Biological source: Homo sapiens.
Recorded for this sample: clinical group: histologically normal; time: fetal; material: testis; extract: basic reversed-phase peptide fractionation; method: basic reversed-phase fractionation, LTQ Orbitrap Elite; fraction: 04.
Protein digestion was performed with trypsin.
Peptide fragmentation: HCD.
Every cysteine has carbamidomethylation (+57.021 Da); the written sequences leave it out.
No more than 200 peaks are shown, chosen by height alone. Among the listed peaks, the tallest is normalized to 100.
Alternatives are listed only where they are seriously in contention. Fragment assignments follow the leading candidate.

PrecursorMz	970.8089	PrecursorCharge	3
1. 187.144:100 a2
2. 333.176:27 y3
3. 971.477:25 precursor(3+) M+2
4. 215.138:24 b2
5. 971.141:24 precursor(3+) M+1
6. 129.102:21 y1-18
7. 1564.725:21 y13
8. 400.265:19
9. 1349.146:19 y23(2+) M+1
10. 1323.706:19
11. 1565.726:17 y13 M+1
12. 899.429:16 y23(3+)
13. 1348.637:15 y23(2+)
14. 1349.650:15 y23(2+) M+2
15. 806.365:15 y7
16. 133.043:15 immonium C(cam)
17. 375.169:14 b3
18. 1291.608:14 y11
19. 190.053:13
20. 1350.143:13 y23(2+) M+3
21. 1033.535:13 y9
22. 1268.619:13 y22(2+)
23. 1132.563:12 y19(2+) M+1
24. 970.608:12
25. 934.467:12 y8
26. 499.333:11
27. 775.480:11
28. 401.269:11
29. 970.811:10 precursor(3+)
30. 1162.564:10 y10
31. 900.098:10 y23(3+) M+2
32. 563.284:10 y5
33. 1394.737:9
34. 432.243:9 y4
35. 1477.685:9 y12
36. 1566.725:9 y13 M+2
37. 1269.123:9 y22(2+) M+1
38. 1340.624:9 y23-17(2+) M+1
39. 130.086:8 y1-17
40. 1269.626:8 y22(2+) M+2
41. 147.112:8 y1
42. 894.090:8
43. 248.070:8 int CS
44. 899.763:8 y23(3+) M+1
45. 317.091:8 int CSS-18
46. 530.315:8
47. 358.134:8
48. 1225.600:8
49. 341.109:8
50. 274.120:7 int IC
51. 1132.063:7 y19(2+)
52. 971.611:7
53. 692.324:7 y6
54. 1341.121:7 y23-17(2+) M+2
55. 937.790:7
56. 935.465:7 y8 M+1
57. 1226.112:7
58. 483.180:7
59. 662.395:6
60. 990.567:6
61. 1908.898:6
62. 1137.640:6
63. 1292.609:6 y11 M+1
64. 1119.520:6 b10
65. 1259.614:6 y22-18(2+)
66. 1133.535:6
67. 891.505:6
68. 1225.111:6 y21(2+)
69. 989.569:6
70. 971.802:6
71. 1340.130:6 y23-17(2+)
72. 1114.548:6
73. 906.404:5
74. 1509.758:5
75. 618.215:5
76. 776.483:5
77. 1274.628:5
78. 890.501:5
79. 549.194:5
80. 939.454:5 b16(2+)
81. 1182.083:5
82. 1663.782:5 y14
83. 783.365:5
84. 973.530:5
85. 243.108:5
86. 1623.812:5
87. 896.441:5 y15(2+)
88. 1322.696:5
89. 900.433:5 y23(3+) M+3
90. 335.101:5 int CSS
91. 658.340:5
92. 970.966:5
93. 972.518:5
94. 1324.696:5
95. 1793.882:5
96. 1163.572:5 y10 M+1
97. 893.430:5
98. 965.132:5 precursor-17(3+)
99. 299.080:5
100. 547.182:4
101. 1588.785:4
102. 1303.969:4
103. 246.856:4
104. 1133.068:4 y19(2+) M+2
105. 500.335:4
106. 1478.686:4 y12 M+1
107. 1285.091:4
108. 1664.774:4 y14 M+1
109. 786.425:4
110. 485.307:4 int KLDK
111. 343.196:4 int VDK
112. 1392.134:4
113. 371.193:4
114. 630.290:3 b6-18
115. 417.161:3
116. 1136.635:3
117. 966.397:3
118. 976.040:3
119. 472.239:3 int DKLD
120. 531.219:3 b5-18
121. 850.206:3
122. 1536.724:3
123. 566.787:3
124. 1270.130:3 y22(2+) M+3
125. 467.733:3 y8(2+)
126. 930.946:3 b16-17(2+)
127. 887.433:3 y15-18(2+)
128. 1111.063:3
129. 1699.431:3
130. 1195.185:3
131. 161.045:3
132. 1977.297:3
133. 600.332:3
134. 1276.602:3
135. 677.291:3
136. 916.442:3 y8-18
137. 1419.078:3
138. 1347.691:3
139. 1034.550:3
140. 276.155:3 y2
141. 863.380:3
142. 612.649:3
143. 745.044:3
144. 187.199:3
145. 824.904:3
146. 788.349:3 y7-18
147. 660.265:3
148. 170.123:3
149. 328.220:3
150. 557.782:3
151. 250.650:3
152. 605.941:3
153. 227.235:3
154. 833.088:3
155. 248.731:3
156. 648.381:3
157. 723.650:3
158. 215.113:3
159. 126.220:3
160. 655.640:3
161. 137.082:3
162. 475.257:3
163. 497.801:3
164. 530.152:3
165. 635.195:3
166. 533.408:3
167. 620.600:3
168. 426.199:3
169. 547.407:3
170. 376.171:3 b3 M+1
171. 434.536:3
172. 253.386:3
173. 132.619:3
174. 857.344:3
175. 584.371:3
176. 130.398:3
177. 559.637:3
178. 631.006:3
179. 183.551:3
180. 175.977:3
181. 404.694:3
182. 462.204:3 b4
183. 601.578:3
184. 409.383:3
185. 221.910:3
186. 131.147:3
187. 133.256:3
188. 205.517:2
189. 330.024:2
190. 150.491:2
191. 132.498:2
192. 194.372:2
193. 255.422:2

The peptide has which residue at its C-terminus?
It is lysine (K).

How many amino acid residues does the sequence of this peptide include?
The peptide is 25 residues long.

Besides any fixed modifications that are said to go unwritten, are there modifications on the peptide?
Negative.

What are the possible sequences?
1. TICSSVDKLDKVSWEEVKNEMVGEK | almost certain, 99%